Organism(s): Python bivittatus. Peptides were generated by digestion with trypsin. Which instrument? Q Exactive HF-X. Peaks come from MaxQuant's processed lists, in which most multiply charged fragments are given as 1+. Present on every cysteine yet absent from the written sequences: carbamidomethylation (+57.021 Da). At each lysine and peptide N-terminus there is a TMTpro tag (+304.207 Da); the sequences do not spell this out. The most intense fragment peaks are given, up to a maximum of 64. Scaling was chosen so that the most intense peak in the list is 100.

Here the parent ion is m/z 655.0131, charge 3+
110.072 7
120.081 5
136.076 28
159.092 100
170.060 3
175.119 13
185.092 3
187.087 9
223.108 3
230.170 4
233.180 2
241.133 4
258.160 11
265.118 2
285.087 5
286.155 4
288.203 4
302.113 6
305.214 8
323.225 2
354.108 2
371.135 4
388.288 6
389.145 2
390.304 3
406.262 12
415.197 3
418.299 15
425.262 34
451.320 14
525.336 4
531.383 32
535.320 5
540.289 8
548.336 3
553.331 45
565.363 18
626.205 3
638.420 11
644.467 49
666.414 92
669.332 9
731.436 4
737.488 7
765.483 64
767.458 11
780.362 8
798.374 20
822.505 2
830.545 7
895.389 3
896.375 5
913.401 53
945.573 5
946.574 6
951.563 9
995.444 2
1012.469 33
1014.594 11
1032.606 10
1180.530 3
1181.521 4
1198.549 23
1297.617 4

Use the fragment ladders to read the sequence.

Converting the precursor at m/z 655.0131 (3+) to neutral mass gives 1962.017 Da.

y-ion series, C-terminus onward, starting at 19.018 (water plus a proton):
y1 175.119: +156.101 = R
y2 288.203: +113.084 = L/I
y3 425.262: +137.059 = H
y4 540.289: +115.027 = D
y5 669.332: +129.043 = E
y6 798.374: +129.042 = E
y7 913.401: +115.027 = tentatively D
y8 1012.469: +99.068 = V
y9 1198.549: +186.080 = W
y10 1297.617: +99.068 = V
Subtracting the last y ion from MH+: 665.41 = unidentified residues

Take a proton (1.007) as the start and read the b series from the N-terminus:
b1 406.262: +405.255 = T with the terminal +304.21
b2 553.331: +147.069 = F
b3 666.414: +113.083 = L/I
b4 765.483: +99.069 = V
b5 951.563: +186.080 = W

Result: TFLVWV[gap 115.027]EEDHLR, incomplete where a mass is shown. Any L could be I.

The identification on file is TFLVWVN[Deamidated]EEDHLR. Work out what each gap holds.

Gap 115.027 -> N[Deamidated] (115.027)
Total: 1962.017 Da calculated, 1962.017 Da from the precursor.

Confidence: 99%
Peak assignments: 175.12 -> y1, 288.20 -> y2, 425.26 -> y3, 540.29 -> y4, 669.33 -> y5, 798.37 -> y6, 913.40 -> y7, 1012.47 -> y8, 1198.55 -> y9, 1297.62 -> y10, 406.26 -> b1, 553.33 -> b2, 666.41 -> b3, 765.48 -> b4, 951.56 -> b5, 780.36 -> y6-H2O, 895.39 -> y7-H2O, 896.38 -> y7-NH3, 995.44 -> y8-NH3, 1180.53 -> y9-H2O, 1181.52 -> y9-NH3, 535.32 -> b2-H2O, 525.34 -> a2, 638.42 -> a3, 737.49 -> a4, 258.16 -> VW-CO internal, 286.16 -> VW internal, 110.07 -> H immonium, 120.08 -> F immonium, 159.09 -> W immonium, 305.21 -> tag ion